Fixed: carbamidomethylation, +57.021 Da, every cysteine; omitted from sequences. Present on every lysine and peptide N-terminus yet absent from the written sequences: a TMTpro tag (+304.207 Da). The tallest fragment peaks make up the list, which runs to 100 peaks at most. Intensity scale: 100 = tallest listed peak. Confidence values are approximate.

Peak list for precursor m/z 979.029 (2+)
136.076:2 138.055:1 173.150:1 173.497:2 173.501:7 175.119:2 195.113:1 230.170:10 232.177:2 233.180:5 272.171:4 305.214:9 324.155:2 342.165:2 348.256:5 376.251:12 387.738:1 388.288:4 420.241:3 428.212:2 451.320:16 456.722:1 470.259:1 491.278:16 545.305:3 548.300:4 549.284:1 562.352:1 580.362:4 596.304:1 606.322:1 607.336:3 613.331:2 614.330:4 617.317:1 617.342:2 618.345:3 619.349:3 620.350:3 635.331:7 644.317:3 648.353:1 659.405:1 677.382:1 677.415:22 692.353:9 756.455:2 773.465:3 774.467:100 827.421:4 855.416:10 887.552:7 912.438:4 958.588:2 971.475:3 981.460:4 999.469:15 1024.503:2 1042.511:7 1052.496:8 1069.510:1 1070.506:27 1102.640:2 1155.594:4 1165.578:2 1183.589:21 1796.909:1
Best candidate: ADGSGYGSALPPEK
Confidence in the match: confident
Other possibilities: none in contention
Modified residues: only the fixed ones | Chemical formula: C74[13C]14H139N17[15N]4O28 | Calculated monoisotopic mass: 1956.0450 Da | Matched intensity: 80% | Backbone bonds with an ion: 13 of 13 | Observed mass: 1956.043 Da
Peak assignments:
m/z 136.076: immonium Y
m/z 195.113: internal PP
m/z 305.214: tag ion
m/z 324.155: internal PPE
m/z 348.256: a1
m/z 376.251: b1
m/z 451.320: y1
m/z 491.278: b2
m/z 548.300: b3
m/z 562.352: y2-H2O
m/z 580.362: y2
m/z 607.336: a4
m/z 617.317: b4-H2O
m/z 635.331: b4
m/z 659.405: y3-H2O
m/z 677.415: y3
m/z 692.353: b5
m/z 756.455: y4-H2O
m/z 774.467: y4
m/z 827.421: a6
m/z 855.416: b6
m/z 887.552: y5
m/z 912.438: b7
m/z 958.588: y6
m/z 971.475: a8
m/z 981.460: b8-H2O
m/z 999.469: b8
m/z 1042.511: a9
m/z 1052.496: b9-H2O
m/z 1070.506: b9
m/z 1102.640: y8
m/z 1155.594: a10
m/z 1165.578: b10-H2O
m/z 1183.589: b10

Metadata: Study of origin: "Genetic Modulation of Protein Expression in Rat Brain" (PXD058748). The sample under study is from Rattus norvegicus. The sample: material: whole brain. The digesting enzyme was trypsin. Fragment spectra were generated by HCD and measured on Orbitrap Fusion.